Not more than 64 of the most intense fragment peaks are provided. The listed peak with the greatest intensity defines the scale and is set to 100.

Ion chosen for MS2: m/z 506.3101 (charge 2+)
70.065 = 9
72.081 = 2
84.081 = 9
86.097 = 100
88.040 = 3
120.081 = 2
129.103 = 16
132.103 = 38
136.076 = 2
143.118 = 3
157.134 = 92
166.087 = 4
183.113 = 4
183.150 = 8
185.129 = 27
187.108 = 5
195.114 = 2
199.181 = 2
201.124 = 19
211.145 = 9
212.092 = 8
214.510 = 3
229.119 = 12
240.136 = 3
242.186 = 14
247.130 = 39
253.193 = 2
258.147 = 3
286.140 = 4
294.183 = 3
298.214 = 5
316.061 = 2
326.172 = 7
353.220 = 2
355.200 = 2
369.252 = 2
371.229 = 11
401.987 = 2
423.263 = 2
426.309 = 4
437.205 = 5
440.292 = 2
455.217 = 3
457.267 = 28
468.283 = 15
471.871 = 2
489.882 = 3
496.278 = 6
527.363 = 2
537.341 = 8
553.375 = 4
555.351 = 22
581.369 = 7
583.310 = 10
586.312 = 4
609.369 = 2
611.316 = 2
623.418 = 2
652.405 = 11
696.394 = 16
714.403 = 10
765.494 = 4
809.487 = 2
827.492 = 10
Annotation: [(132.103, "y1"), (247.130, "y2"), (457.267, "y4"), (586.312, "y5"), (714.403, "y6"), (827.492, "y7"), (185.129, "b2"), (298.214, "b3"), (426.309, "b4"), (555.351, "b5"), (652.405, "b6"), (765.494, "b7"), (229.119, "y2-18"), (696.394, "y6-18"), (809.487, "y7-18"), (537.341, "b5-18"), (157.134, "a2"), (183.150, "internal-PI-28"), (211.145, "internal-PI"), (240.136, "internal-KE-18"), (242.186, "internal-IK"), (258.147, "internal-KE"), (326.172, "internal-PID"), (353.220, "internal-IKE-18"), (355.200, "internal-KEP"), (371.229, "internal-IKE"), (455.217, "internal-EPID"), (468.283, "internal-IKEP"), (70.065, "P immonium"), (84.081, "K-17 immonium"), (86.097, "L/I immonium"), (88.040, "D immonium")]
Proposed peptide: AIIKEPIDL (85%) or AIIKEPIDI (10%)
These differ only by I and L, which have the same mass.
Modified residues: none | Molecular formula: C47H82N10O14 | Error: +4.4 ppm | Bonds covered: 7 of 8 | Precursor neutral mass: 1010.606 Da | Order not shown by the fragments: A1-I2

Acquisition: The sample was obtained from Homo sapiens. The sample: extract: MHC class I immunoprecipitated peptides. Keep in mind that nobody digested this sample with a protease before measuring it. What were the spectra measured on? orbitrap.